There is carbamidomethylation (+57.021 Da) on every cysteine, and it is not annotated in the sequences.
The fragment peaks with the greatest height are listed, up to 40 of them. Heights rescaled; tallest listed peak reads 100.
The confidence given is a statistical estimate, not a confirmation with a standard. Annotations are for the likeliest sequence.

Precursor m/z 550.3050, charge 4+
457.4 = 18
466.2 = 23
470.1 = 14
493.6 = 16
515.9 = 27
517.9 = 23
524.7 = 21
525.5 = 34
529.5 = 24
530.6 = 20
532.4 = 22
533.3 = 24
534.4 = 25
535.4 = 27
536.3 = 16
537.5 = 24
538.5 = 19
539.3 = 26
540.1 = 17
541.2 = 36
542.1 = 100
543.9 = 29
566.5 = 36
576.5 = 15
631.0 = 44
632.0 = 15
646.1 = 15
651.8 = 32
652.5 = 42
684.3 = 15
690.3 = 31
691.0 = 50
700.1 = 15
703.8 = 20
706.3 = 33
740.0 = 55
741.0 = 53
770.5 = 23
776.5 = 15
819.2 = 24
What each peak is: 515.9 is y10++, 534.4 is b10++, 566.5 is y11++, 631.0 is y12++, 684.3 is y6
Assignment: TKLLNGPDVETGTSTAIPQKK
Probability correct: 90%
Other possibilities: none
Modified residues: none | Elemental formula: C95H164N26O33 | Matched intensity: 13% | Bond coverage: 4 of 20 | Source protein: Putative divalent cation/proton antiporter TMEM165 (Tmem165, P52875) | Position in protein: 207-227 | Precursor neutral mass: 2197.191 Da

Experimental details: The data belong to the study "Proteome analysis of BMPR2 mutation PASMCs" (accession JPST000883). The analysed material came from Mus musculus. Conditions of this sample: material: pulmonary artery smooth muscle cells; genotype: BMPR2 mutant, PERK conditional knockout; treatment: hypoxia. Proteins were cut into peptides with trypsin. MS used: Orbitrap Fusion ETD. MS2 resolution: low (0.5 m/z tolerance).